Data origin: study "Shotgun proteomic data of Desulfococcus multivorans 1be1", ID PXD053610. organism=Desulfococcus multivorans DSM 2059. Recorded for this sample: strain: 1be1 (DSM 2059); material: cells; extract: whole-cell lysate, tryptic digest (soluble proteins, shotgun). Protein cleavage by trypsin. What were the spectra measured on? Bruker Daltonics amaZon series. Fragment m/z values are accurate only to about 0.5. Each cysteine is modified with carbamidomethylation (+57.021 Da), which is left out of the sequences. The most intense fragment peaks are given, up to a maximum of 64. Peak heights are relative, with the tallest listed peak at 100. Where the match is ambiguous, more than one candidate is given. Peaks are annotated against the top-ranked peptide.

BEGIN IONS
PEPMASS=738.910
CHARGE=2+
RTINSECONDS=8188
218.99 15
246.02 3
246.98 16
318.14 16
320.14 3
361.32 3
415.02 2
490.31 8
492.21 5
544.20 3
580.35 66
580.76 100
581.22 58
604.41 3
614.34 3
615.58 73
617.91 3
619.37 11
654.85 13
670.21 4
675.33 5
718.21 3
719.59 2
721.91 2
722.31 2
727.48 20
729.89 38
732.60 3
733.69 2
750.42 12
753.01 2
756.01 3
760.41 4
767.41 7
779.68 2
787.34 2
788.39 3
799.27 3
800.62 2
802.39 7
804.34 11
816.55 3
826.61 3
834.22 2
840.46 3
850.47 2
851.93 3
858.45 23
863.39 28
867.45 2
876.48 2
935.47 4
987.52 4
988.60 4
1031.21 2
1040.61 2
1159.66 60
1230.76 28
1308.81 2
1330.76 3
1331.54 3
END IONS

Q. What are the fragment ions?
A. 246.98: b2, 318.14: b3, 361.32: y3, 490.31: y4, 580.76: y10^2, 614.34: b6, 615.58: y11^2, 619.37: y5, 727.48: b7, 729.89: p-18^2, 750.42: y6, 840.46: b8-18, 858.45: b8, 863.39: y7, 987.52: b9, 1159.66: y10, 1230.76: y11, 1330.76: b12

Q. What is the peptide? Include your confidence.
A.
1. VFAPQALMEETLK (0.99)

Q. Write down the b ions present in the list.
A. b2, b3, b6, b7, b8, b9 and b12.

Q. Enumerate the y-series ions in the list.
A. y3, y4, y5, y6, y7, y10 and y11.

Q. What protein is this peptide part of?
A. Enoyl-CoA hydratase/isomerase (dsmv_0918, S7U6C0), residues 182 to 194.

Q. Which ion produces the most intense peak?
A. Identity of m/z 580.76: y10^2 - the last 10 residues (PQALMEETLK), charge 2+.